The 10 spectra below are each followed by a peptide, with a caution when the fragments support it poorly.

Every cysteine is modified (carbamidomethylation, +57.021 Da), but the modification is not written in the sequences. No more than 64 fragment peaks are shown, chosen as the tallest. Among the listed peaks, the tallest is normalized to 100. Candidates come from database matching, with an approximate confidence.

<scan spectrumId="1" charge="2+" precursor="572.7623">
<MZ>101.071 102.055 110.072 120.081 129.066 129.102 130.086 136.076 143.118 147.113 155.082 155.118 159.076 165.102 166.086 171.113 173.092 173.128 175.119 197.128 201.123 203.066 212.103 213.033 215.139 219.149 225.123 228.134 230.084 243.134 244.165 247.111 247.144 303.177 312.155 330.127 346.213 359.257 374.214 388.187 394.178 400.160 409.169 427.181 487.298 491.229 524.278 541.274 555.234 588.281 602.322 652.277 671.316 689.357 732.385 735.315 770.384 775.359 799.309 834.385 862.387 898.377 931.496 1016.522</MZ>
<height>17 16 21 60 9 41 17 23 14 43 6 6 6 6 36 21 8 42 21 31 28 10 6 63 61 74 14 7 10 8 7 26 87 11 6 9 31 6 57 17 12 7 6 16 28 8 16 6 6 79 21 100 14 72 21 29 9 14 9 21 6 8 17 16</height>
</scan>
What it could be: {"VFVM(+15.99)PGGM(+31.99)MK": "weak", "VFVM(+15.99)PGGMM(+31.99)K": "weak"}
These differ only in where the modification sits.
What each peak is (top candidate):
147.113	y1 +K
555.234	y5
652.277	y6 +P
799.309	y7 +M(+15.99)
400.160	y7²⁺
898.377	y8 +V
247.144	b2 +VF
346.213	b3 +V
129.102	y1-H2O
130.086	y1-NH3
735.315	y7-CH4SO
834.385	y8-CH4SO
219.149	a2
212.103	int(PGG)
394.178	int(FVM(+15.99))
491.229	int(FVM(+15.99)P)
120.081	imm. F

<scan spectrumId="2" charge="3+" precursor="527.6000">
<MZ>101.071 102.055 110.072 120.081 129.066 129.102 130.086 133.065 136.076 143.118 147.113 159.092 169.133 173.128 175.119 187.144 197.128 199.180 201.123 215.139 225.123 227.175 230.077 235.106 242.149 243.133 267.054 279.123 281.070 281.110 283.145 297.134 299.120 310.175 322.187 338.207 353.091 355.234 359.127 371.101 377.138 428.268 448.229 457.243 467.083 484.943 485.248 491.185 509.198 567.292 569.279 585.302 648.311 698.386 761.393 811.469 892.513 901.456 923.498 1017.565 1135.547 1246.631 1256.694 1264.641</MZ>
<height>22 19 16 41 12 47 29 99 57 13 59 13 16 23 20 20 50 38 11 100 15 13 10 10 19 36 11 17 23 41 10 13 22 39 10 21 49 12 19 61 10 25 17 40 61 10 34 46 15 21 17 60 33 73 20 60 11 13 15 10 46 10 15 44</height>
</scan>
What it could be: {"ITGLTEGM(+15.99)LYYFR selected as M+1": "very strong"}
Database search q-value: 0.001
What each peak is:
175.119	y1 +R
322.187	y2 +F
485.248	y3 +Y
648.311	y4 +Y
761.393	y5 +L
215.139	b2 +IT
901.456	y7-CH4SO
197.128	b2-H2O
187.144	a2
102.055	imm. E
120.081	imm. F
136.076	imm. Y

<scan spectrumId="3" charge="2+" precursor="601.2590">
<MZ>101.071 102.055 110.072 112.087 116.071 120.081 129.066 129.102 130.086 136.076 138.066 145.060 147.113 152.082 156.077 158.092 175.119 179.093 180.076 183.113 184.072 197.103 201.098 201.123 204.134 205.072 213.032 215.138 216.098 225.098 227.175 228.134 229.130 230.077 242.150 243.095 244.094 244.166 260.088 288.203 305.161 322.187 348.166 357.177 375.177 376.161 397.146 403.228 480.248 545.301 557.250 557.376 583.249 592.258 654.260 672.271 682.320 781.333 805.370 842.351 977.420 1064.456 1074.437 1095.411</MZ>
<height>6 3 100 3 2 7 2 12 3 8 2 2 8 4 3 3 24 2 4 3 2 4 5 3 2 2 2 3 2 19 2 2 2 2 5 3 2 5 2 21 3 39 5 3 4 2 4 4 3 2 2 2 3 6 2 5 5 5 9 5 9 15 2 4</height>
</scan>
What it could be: {"HSGDFQHW(+31.99)R": "strong"}
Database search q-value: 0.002
What each peak is:
175.119	y1 +R
805.370	y5
977.420	y7 +GD
1064.456	y8 +S
225.098	b2 +HS
397.146	b4 +GD
672.271	b6 +FQ
158.092	y1-NH3
375.177	y2-H2O
376.161	y2-NH3
654.260	b6-H2O
197.103	a2
592.258	precursor-H2O²⁺
145.060	int(SG)
260.088	int(SGD)
101.071	imm. Q
110.072	imm. H
112.087	imm. R-NH3
120.081	imm. F

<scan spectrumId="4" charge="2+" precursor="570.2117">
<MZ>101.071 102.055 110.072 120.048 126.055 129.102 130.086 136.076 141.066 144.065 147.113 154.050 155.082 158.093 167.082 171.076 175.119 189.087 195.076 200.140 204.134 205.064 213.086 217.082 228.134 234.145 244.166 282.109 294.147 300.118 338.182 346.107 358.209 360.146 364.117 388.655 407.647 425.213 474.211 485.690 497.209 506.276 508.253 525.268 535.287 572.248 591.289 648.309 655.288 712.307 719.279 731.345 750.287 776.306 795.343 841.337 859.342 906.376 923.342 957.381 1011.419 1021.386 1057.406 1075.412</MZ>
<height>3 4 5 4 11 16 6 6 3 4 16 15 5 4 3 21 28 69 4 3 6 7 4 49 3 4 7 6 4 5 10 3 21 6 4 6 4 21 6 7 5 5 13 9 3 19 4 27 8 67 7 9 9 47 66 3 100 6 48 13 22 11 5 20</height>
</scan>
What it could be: {"SEM(+15.99)GM(+31.99)MSYR": "weak", "SEM(+15.99)GMM(+31.99)SYR": "weak"}
These differ only in where the modification sits.
What each peak is (top candidate):
175.119	y1 +R
338.182	y2 +Y
425.213	y3 +S
719.279	y5 +M(+31.99)M
360.146	y5²⁺
776.306	y6 +G
388.655	y6²⁺
923.342	y7 +M(+15.99)
217.082	b2 +SE
364.117	b3 +M(+15.99)
158.093	y1-NH3
859.342	y7-CH4SO
300.118	b3-CH4SO
346.107	b3-H2O
189.087	a2
102.055	imm. E
136.076	imm. Y

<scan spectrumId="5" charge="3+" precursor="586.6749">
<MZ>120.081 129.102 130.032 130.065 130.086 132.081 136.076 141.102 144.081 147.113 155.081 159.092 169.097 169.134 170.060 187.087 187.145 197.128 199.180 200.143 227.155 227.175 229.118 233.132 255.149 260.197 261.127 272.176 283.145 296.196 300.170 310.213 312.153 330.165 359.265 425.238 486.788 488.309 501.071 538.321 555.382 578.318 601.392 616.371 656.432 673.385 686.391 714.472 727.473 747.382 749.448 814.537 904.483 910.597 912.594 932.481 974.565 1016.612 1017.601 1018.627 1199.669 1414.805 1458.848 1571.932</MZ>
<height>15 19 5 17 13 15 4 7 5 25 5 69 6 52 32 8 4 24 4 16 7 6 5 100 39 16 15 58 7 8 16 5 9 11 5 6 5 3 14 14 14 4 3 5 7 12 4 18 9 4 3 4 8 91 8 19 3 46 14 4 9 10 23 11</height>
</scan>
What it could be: {"WLLDTLPAVATPVVLK with a sodium ion in place of a proton (+21.982 Da) (unlocalised)": "strong"}
What each peak is:
147.113	y1 +K
260.197	y2 +L
359.265	y3 +V
555.382	y5 +PV
656.432	y6 +T
727.473	y7 +A
673.385	y13²⁺
1458.848	y14 +L
1571.932	y15 +L
300.170	b2 +WL
932.481	b8
129.102	y1-H2O
130.086	y1-NH3
272.176	a2
904.483	a8
296.196	int(PVV)
159.092	imm. W

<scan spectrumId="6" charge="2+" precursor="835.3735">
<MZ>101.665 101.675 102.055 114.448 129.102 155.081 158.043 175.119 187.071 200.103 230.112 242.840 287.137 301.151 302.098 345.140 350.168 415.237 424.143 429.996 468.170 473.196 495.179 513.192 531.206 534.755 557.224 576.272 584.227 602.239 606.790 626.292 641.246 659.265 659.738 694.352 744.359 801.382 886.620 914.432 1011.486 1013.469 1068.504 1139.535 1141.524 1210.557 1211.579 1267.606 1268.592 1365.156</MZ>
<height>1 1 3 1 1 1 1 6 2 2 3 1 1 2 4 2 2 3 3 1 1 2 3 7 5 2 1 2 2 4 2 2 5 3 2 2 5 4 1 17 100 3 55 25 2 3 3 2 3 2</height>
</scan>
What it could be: {"DGETGAAGPP(+15.99)GPAGSAGER": "moderate"}
What each peak is:
175.119	y1 +R
576.272	y6
744.359	y8 +PA
801.382	y9 +G
914.432	y10 +P(+15.99)
1011.486	y11 +P
1068.504	y12 +G
534.755	y12²⁺
1139.535	y13 +A
1210.557	y14 +A
1267.606	y15 +G
302.098	b3 +DGE
531.206	b6 +TGA
602.239	b7 +A
659.265	b8 +G
287.137	y2-NH3
513.192	b6-H2O
584.227	b7-H2O
641.246	b8-H2O
155.081	int(GP)
187.071	int(GE)
200.103	int(GAA)
230.112	int(TGA)
301.151	int(TGAA)
345.140	int(GETG)
102.055	imm. E

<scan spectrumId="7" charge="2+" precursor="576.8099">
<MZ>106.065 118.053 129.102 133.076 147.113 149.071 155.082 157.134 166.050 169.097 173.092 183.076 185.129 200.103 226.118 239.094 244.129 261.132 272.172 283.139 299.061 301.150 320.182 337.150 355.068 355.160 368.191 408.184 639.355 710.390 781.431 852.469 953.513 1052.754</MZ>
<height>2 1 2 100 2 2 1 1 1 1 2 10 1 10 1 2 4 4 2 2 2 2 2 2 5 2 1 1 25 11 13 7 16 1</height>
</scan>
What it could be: {"AQTAAAPAAQPR": "very strong"}
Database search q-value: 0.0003
Peptide ends: one end was not made by the enzyme
What each peak is:
272.172	y2 +PR
639.355	y6
320.182	y6²⁺
710.390	y7 +A
781.431	y8 +A
852.469	y9 +A
953.513	y10 +T
200.103	b2 +AQ
301.150	b3 +T
183.076	b2-NH3
283.139	b3-H2O
355.160	b4-NH3
155.082	int(TA-H2O)
169.097	int(AP)
173.092	int(TA)
226.118	int(QP)
244.129	int(TAA)
368.191	int(PAAQ)

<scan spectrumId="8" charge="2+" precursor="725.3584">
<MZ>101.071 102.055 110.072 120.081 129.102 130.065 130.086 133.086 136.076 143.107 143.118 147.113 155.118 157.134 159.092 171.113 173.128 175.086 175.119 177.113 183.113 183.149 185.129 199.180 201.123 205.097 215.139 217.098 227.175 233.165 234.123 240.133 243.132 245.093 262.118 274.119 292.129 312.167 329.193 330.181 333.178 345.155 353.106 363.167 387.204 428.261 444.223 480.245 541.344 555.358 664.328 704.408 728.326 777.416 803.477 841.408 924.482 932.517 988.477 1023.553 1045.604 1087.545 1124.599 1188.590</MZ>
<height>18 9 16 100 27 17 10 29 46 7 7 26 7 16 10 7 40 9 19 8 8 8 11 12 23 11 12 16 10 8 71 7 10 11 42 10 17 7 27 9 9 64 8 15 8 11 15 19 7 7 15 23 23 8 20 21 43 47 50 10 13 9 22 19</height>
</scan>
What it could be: {"NFTVFLTM(+15.99)FGEK": "very strong"}
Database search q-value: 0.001
Peptide ends: one end was not made by the enzyme
What each peak is:
147.113	y1 +K
333.178	y3 +GE
480.245	y4 +F
728.326	y6 +TM(+15.99)
841.408	y7 +L
988.477	y8 +F
1087.545	y9 +V
1188.590	y10 +T
262.118	b2 +NF
363.167	b3 +T
129.102	y1-H2O
130.086	y1-NH3
664.328	y6-CH4SO
777.416	y7-CH4SO
924.482	y8-CH4SO
1023.553	y9-CH4SO
1124.599	y10-CH4SO
245.093	b2-NH3
345.155	b3-H2O
444.223	b4-H2O
234.123	a2
173.128	int(TV-CO)
183.113	int(TV-H2O)
201.123	int(TV)
205.097	int(FG)
215.139	int(LT)
102.055	imm. E
120.081	imm. F

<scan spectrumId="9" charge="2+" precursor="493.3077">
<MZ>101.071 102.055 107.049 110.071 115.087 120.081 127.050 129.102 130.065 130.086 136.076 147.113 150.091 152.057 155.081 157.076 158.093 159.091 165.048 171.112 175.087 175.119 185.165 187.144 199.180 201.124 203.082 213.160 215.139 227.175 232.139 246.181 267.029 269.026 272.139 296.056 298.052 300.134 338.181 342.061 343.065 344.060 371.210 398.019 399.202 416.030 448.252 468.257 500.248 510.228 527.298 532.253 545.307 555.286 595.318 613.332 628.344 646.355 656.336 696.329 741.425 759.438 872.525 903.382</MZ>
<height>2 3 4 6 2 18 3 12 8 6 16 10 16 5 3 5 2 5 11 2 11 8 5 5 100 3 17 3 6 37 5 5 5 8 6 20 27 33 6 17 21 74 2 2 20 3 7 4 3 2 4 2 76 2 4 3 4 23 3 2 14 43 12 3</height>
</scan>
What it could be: {"LLLTPW(+15.99)VK": "moderate"}
What each peak is:
147.113	y1 +K
246.181	y2 +V
448.252	y3 +W(+15.99)
545.307	y4 +P
646.355	y5 +T
759.438	y6 +L
872.525	y7 +L
227.175	b2 +LL
129.102	y1-H2O
130.086	y1-NH3
527.298	y4-H2O
628.344	y5-H2O
741.425	y6-H2O
199.180	a2
187.144	int(LT-CO)
215.139	int(LT)
272.139	int(PW(+15.99)-CO)
300.134	int(PW(+15.99))
399.202	int(PW(+15.99)V)
500.248	int(TPW(+15.99)V)
159.091	imm. W

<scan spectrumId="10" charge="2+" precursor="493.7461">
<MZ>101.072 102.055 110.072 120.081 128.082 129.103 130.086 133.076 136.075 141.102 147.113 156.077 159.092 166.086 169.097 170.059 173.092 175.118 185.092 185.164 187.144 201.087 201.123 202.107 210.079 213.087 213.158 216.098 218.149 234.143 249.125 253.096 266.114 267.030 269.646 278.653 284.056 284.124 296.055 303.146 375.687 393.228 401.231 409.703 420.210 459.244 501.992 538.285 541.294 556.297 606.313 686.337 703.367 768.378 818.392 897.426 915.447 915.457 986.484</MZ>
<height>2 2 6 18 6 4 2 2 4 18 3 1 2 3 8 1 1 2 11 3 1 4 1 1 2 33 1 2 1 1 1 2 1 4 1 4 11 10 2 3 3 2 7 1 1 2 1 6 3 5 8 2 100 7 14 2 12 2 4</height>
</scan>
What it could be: {"APDPFRHF": "very strong"}
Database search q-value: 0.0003
Peptide ends: one end was not made by the enzyme
What each peak is:
166.086	y1 +F
303.146	y2 +H
459.244	y3 +R
606.313	y4 +F
703.367	y5 +P
818.392	y6 +D
409.703	y6²⁺
915.447	y7 +P
169.097	b2 +AP
284.124	b3 +D
686.337	y5-NH3
897.426	y7-H2O
266.114	b3-H2O
141.102	a2
986.484	precursor
185.092	int(PD-CO)
213.087	int(PD)
401.231	int(PFR)
538.285	int(PFRH)
110.072	imm. H
120.081	imm. F

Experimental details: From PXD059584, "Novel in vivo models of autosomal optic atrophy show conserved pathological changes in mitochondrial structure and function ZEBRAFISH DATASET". Sample origin: Danio rerio. The digest was prepared with trypsin. Measurements were performed with Q Exactive as the instrument. These are deconvoluted peaks, so an ion of higher charge, the precursor included, can appear at its 1+ m/z.